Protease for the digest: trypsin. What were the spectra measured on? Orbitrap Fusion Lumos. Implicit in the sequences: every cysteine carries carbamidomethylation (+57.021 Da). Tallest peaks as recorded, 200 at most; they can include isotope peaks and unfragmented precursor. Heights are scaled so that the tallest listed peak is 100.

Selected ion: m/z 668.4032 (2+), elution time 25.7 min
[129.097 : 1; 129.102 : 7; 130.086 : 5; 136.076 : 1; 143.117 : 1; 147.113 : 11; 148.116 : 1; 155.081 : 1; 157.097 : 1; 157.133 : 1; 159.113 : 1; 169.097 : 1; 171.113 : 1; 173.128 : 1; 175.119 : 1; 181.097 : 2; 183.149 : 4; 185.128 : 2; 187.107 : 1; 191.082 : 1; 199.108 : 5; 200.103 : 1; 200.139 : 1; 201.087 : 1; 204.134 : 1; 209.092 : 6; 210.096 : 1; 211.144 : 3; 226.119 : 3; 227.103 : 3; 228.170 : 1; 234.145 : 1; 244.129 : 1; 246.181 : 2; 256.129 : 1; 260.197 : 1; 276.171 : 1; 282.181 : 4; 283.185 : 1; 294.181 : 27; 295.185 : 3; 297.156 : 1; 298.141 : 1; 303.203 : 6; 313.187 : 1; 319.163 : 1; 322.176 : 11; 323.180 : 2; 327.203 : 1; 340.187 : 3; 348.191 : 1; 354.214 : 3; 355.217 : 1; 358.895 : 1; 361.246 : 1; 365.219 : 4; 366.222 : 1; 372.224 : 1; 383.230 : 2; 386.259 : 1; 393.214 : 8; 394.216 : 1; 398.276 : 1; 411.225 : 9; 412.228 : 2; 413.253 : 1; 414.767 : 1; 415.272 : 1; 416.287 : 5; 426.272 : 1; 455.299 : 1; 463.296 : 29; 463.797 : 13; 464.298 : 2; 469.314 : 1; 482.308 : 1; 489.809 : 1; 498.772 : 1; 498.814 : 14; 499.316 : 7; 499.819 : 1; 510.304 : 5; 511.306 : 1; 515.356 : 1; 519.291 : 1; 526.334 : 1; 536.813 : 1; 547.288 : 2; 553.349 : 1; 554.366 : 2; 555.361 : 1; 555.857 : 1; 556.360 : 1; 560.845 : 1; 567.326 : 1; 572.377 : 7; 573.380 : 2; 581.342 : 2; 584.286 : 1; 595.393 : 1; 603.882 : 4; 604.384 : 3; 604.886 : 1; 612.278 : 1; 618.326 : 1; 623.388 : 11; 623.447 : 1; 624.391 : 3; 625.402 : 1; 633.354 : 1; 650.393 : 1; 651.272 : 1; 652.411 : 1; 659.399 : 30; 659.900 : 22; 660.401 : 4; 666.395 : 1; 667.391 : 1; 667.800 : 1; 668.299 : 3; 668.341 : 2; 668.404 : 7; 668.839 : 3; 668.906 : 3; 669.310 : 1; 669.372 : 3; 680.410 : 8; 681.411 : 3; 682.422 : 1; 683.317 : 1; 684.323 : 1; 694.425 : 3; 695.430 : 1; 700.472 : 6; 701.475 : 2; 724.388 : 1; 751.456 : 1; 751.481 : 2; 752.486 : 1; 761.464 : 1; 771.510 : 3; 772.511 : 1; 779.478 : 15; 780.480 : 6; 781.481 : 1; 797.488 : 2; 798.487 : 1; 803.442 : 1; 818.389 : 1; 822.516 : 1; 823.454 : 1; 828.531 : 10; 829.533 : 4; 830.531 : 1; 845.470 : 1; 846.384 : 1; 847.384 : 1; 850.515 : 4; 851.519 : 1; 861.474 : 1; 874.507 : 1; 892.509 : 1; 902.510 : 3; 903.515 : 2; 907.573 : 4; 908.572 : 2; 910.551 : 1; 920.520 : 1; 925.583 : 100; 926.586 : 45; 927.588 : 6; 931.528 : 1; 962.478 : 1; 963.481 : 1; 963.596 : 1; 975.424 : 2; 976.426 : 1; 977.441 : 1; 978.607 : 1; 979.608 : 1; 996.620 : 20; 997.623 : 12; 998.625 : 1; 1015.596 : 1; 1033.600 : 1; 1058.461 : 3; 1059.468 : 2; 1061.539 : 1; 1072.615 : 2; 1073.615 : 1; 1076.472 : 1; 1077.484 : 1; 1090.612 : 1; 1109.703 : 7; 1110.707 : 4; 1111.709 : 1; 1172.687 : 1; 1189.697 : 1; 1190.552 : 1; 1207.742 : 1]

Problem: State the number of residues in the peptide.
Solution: Residue count: 14.

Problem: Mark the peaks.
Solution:
- y1-H2O, 129.102
- y1-NH3, 130.086
- internal IG-CO, 143.117
- y1, 147.113
- y1 iso1, 148.116
- internal PG, 155.081
- internal GV, 157.097
- internal IA-CO, 157.133
- internal AP, 169.097
- internal IG, 171.113
- internal PI-CO, 183.149
- internal IA, 185.128
- a2, 199.108
- internal AK, 200.139
- b2-H2O, 209.092
- b2-H2O iso1, 210.096
- internal PI, 211.144
- internal APG, 226.119
- b2, 227.103
- y2-H2O, 228.170
- y2, 246.181
- internal PIA, 282.181
- internal PIA iso1, 283.185
- internal APGA, 297.156
- y3, 303.203
- b3-H2O, 322.176
- b3-H2O iso1, 323.180
- internal GVIG, 327.203
- b3, 340.187
- internal PGAK, 354.214
- internal PGAK iso1, 355.217
- a4, 383.230
- y8++, 386.259
- b4-H2O, 393.214
- b4-H2O iso1, 394.216
- y4-H2O, 398.276
- b4, 411.225
- b4 iso1, 412.228
- y9++, 414.767
- y9++ iso1, 415.272
- y4, 416.287
- y10++, 463.296
- y10++ iso1, 463.797
- y10++ iso2, 464.298
- y11++, 498.814
- y11++ iso1, 499.316
- y11++ iso2, 499.819
- internal PGAKGV, 510.304
- internal PGAKGV iso1, 511.306
- y5, 515.356
- b12-H2O++, 536.813
- b6-H2O, 547.288
- y12++, 555.361
- y6, 572.377
- y6 iso1, 573.380
- y13++, 603.882
- y13++ iso1, 604.384
- y13++ iso2, 604.886
- b7-H2O, 618.326
- parent-H2O++, 659.399
- parent-H2O++ iso1, 659.900
- parent-H2O++ iso2, 660.401
- parent++, 668.404
- parent++ iso1, 668.906
- y7, 700.472
- y7 iso1, 701.475
- y8, 771.510
- y8 iso1, 772.511
- b9-H2O, 803.442
- y9, 828.531
- y9 iso1, 829.533
- y9 iso2, 830.531
- b10-H2O, 902.510
- b10-H2O iso1, 903.515
- b10, 920.520
- y10, 925.583
- y10 iso1, 926.586
- y10 iso2, 927.588
- y11, 996.620
- y11 iso1, 997.623
- y11 iso2, 998.625
- b11-H2O, 1015.596
- b11, 1033.600
- b12-H2O, 1072.615
- b12-H2O iso1, 1073.615
- y12, 1109.703
- y12 iso1, 1110.707
- y12 iso2, 1111.709
- b13, 1189.697

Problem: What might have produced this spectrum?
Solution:
- EPIAPGAKGVIGVK, confident, 99%

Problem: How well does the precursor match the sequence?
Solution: We calculate m/z 668.4034, so the error is -0.3 ppm.

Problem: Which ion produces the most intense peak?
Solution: The ion y10 gives the peak at m/z 925.583; it corresponds to the last 10 residues (PGAKGVIGVK), charge 1+.

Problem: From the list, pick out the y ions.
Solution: y1, y2, y3, y4, y5, y6, y7, y8, y9, y10, y11, y12 and y13.

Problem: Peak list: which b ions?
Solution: b2, b3, b4, b10, b11 and b13.